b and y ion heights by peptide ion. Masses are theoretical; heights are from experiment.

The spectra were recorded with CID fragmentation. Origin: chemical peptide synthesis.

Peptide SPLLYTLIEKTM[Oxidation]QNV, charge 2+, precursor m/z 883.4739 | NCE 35
360.188=2 <y3>
411.260=11 <b4>
489.750=5 <y8^2+>
507.223=9 <y4>
546.292=9 <y9^2+>
574.324=10 <b5>
596.816=3 <y10^2+>
608.271=14 <y5>
675.371=3 <b6>
703.884=8 <b12^2+>
734.889=2 <y12^2+>
736.366=47 <y6>
767.913=16 <b13^2+>
788.455=28 <b7>
791.431=2 <y13^2+>
824.934=77 <b14^2+>
865.408=100 <y7>
901.539=15 <b8>
978.492=44 <y8>
1030.582=27 <b9>
1091.577=10 <y9>
1158.677=16 <b10>
1192.624=20 <y10>
1259.725=7 <b11>
1355.688=13 <y11>
1406.760=3 <b12>
1534.819=9 <b13>

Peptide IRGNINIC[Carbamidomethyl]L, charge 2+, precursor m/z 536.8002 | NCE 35
270.192=2 <b2>
292.133=64 <y2>
334.696=1 <b6^2+>
391.238=9 <b7^2+>
405.217=14 <y3>
441.257=3 <b4>
471.253=66 <b8^2+>
480.258=7 <y8^2+>
519.260=30 <y4>
554.341=19 <b5>
632.344=2 <y5>
668.384=14 <b6>
781.468=100 <b7>
803.408=3 <y7>
941.499=6 <b8>

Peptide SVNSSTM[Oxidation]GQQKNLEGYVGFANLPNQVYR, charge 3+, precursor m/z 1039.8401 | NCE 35
338.182=4 <y2>
437.251=2 <y3>
537.788=2 <y9^2+>
565.309=2 <y4>
576.262=1 <b6>
639.833=3 <y11^2+>
679.352=4 <y5>
689.367=5 <y12^2+>
696.333=4 <b13^2+>
723.298=2 <b7>
760.854=4 <b14^2+>
770.899=4 <y13^2+>
776.405=100 <y6>
780.319=3 <b8>
789.365=3 <b15^2+>
799.410=6 <y14^2+>
863.931=8 <y15^2+>
870.896=13 <b16^2+>
889.489=16 <y7>
908.378=7 <b9>
920.473=25 <y16^2+>
948.941=11 <b18^2+>
977.495=9 <y17^2+>
1003.532=35 <y8>
1022.476=55 <b19^2+>
1057.994=7 <b20^2+>
1074.569=19 <y9>
1105.571=7 <y19^2+>
1115.016=19 <b21^2+>
1164.531=6 <b11>
1169.601=1 <y20^2+>
1171.558=87 <b22^2+>
1221.637=10 <y10>
1271.629=4 <y22^2+>
1277.106=4 <b24^2+>
1278.659=37 <y11>
1322.153=3 <y23^2+>
1341.135=8 <b25^2+>
1365.669=2 <y24^2+>
1377.727=7 <y12>
1390.669=10 <b26^2+>
1391.658=11 <b13>
1409.185=2 <y25^2+>
1472.201=4 <b27^2+>
1520.701=4 <b14>
1577.722=2 <b15>
1597.812=4 <y14>
1740.786=2 <b16>
1839.854=2 <b17>

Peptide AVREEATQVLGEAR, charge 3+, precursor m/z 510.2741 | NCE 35
246.156=5 <y2>
273.156=6 <y5^2+>
322.690=5 <y6^2+>
375.199=6 <y3>
379.196=2 <b7^2+>
386.719=3 <y7^2+>
432.220=100 <y4>
437.243=2 <y8^2+>
443.225=14 <b8^2+>
492.759=89 <b9^2+>
545.304=46 <y5>
549.301=56 <b10^2+>
577.812=8 <b11^2+>
585.299=2 <b5>
642.333=4 <b12^2+>
644.373=15 <y6>
656.336=3 <b6>
677.852=2 <b13^2+>
757.384=3 <b7>
772.431=2 <y7>
885.442=8 <b8>
984.511=7 <b9>

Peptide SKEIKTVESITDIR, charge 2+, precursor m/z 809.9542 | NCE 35
288.203=56 <y2>
345.177=9 <b3>
403.230=4 <y3>
458.261=24 <b4>
504.278=6 <y4>
517.280=1 <y9^2+>
558.319=2 <b10^2+>
581.327=3 <y10^2+>
586.356=17 <b5>
617.362=7 <y5>
637.869=5 <y11^2+>
666.356=1 <b12^2+>
687.404=6 <b6>
702.391=18 <y12^2+>
704.394=31 <y6>
722.898=2 <b13^2+>
766.438=7 <y13^2+>
786.472=17 <b7>
833.436=35 <y7>
915.515=16 <b8>
932.505=36 <y8>
1002.547=6 <b9>
1033.552=100 <y9>
1115.631=9 <b10>
1161.647=49 <y10>
1216.678=4 <b11>
1274.731=24 <y11>
1331.705=79 <b12>
1403.774=7 <y12>
1444.789=5 <b13>

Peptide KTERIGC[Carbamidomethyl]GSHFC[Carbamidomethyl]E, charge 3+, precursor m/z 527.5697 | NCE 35
308.091=44 <y2>
448.655=12 <y7^2+>
455.159=19 <y3>
495.245=2 <b9^2+>
533.708=1 <y9^2+>
563.775=40 <b10^2+>
592.218=3 <y4>
611.758=8 <y10^2+>
628.378=29 <b5>
637.309=47 <b11^2+>
676.280=21 <y11^2+>
717.324=15 <b12^2+>
726.803=100 <y12^2+>
736.272=2 <y6>
953.324=1 <y8>

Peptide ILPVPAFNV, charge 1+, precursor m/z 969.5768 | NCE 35
379.198=3 <y3>
547.287=100 <y5>
591.386=3 <b6>
738.455=12 <b7>
743.409=97 <y7>
852.498=8 <b8>
856.493=2 <y8>

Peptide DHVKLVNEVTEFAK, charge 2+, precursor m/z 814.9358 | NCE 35
253.093=16 <b2>
352.162=24 <b3>
365.218=2 <y3>
412.213=4 <y7^2+>
468.251=2 <b8^2+>
469.235=4 <y8^2+>
480.257=6 <b4>
494.261=2 <y4>
517.785=5 <b9^2+>
568.309=8 <b10^2+>
575.311=14 <y10^2+>
593.341=12 <b5>
595.309=12 <y5>
632.830=7 <b11^2+>
639.359=8 <y11^2+>
688.893=8 <y12^2+>
692.409=24 <b6>
694.377=13 <y6>
706.364=6 <b12^2+>
741.883=7 <b13^2+>
757.422=100 <y13^2+>
806.452=14 <b7>
823.420=5 <y7>
935.495=10 <b8>
937.463=28 <y8>
1034.563=12 <b9>
1036.531=31 <y9>
1135.611=1 <b10>
1149.615=35 <y10>
1277.710=29 <y11>
1376.778=12 <y12>

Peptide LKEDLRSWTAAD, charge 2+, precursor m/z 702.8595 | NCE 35
242.186=4 <b2>
276.119=1 <y3>
371.229=3 <b3>
377.167=2 <y4>
486.256=11 <b4>
514.780=4 <b8^2+>
517.749=2 <y9^2+>
563.246=3 <y5>
565.304=16 <b9^2+>
582.270=3 <y10^2+>
599.340=4 <b5>
600.822=53 <b10^2+>
636.341=100 <b11^2+>
646.318=17 <y11^2+>
650.278=3 <y6>
755.441=9 <b6>
806.379=7 <y7>
842.473=4 <b7>
919.463=22 <y8>
1028.552=13 <b8>
1034.490=10 <y9>
1129.600=5 <b9>
1163.533=28 <y10>
1200.637=3 <b10>

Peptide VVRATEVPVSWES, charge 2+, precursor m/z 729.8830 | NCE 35
235.092=1 <y2>
355.245=1 <b3>
421.172=2 <y3>
508.204=6 <y4>
527.330=2 <b5>
607.272=1 <y5>
612.840=7 <b11^2+>
656.373=14 <b6>
677.362=22 <b12^2+>
704.325=78 <y6>
755.441=100 <b7>
803.393=10 <y7>
951.562=24 <b9>
1038.594=11 <b10>
1104.521=2 <y10>
1224.674=9 <b11>

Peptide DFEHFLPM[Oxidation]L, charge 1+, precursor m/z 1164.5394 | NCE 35
376.190=2 <y3>
489.274=2 <y4>
529.204=7 <b4>
676.273=38 <b5>
773.401=4 <y6>
789.357=100 <b6>
886.409=2 <b7>
1033.445=4 <b8>
1049.512=4 <y8>

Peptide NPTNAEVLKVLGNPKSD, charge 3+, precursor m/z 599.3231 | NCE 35
212.103=13 <b2>
427.194=7 <b4>
446.225=20 <y4>
479.272=40 <y9^2+>
484.264=7 <b9^2+>
498.231=7 <b5>
533.798=20 <b10^2+>
535.814=27 <y10^2+>
560.267=20 <y5>
585.348=40 <y11^2+>
590.340=33 <b11^2+>
617.289=60 <y6>
618.851=7 <b12^2+>
627.273=13 <b6>
649.869=47 <y12^2+>
685.388=40 <y13^2+>
730.373=20 <y7>
742.409=100 <y14^2+>
788.446=7 <b15^2+>
792.933=87 <y15^2+>
829.441=13 <y8>
831.962=53 <b16^2+>
841.460=20 <y16^2+>

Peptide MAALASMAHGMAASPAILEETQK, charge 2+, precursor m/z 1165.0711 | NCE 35
376.219=5 <y3>
387.206=1 <b4>
458.243=4 <b5>
505.262=12 <y4>
545.275=5 <b6>
572.259=2 <b12^2+>
593.819=2 <y11^2+>
607.778=5 <b13^2+>
629.338=4 <y12^2+>
634.304=19 <y5>
651.294=2 <b14^2+>
676.316=5 <b7>
694.858=3 <y13^2+>
699.820=2 <b15^2+>
723.369=2 <y14^2+>
735.339=5 <b16^2+>
747.388=47 <y6>
791.881=9 <b17^2+>
827.417=6 <y16^2+>
848.423=2 <b18^2+>
860.472=12 <y7>
884.412=43 <b9>
892.937=7 <y17^2+>
912.944=4 <b19^2+>
931.509=6 <y8>
936.453=17 <y18^2+>
941.433=29 <b10>
971.972=11 <y19^2+>
977.465=4 <b20^2+>
1028.562=89 <y9>
1064.032=15 <y21^2+>
1072.474=62 <b11>
1092.018=15 <b22^2+>
1099.551=9 <y22^2+>
1115.594=82 <y10>
1143.511=68 <b12>
1186.631=36 <y11>
1214.548=69 <b13>
1257.668=53 <y12>
1301.580=54 <b14>
1388.709=30 <y13>
1398.633=3 <b15>
1445.730=91 <y14>
1469.670=15 <b16>
1582.754=100 <b17>
1653.827=24 <y16>
1695.838=17 <b18>
1784.867=5 <y17>
1824.880=17 <b19>
1871.899=6 <y18>
1942.936=4 <y19>
1953.923=10 <b20>